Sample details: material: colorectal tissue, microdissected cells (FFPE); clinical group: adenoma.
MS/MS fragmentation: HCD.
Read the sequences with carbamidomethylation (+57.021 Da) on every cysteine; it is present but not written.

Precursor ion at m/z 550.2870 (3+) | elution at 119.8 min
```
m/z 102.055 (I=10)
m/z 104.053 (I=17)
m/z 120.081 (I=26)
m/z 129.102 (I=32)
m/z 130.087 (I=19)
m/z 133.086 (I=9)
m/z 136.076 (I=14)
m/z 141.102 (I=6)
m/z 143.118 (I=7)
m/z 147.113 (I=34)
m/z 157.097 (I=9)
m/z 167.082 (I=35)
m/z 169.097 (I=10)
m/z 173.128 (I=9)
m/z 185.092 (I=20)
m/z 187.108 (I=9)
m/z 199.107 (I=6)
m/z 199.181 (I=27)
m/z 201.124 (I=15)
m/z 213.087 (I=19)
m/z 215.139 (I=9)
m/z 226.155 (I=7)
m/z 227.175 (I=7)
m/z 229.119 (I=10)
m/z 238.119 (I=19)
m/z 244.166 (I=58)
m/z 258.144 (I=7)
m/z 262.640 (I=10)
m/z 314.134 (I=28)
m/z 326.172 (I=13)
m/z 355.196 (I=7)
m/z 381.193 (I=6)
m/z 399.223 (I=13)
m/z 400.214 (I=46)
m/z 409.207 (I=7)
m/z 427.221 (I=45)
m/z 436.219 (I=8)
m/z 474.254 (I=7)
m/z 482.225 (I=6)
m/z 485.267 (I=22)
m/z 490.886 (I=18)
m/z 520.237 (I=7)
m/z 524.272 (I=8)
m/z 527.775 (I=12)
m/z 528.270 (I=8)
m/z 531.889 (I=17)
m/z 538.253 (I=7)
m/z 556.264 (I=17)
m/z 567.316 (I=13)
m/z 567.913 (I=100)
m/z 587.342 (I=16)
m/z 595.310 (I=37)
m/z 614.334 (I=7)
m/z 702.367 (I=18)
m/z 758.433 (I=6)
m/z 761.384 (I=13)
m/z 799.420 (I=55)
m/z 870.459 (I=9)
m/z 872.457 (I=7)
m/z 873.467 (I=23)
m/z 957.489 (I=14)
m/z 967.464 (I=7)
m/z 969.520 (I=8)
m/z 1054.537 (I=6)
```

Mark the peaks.
147.113 [y1], 244.166 [y2], 187.108 [y3++], 474.254 [y4], 587.342 [y5], 702.367 [y6], 799.420 [y7], 400.214 [y7++], 870.459 [y8], 957.489 [y9], 1054.537 [y10], 527.775 [y10++], 199.107 [b2], 314.134 [b3], 427.221 [b4], 524.272 [b5], 595.310 [b6], 129.102 [y1-H2O], 130.087 [y1-NH3], 226.155 [y2-H2O], 355.196 [y3-H2O], 229.119 [y4-NH3++], 409.207 [b4-H2O], 761.384 [b8-H2O], 399.223 [a4], 567.316 [a6], 141.102 [int(PA-CO)], 157.097 [int(PS-CO)], 167.082 [int(PS-H2O)], 169.097 [int(PA)], 185.092 [int(PS)], 213.087 [int(PD)], 215.139 [int(LT)], 326.172 [int(DLP)], 556.264 [int(PDLTE)], 102.055 [imm E]

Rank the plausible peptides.
PTDLPAPSAPDLTEPK
Estimated confidence: 99%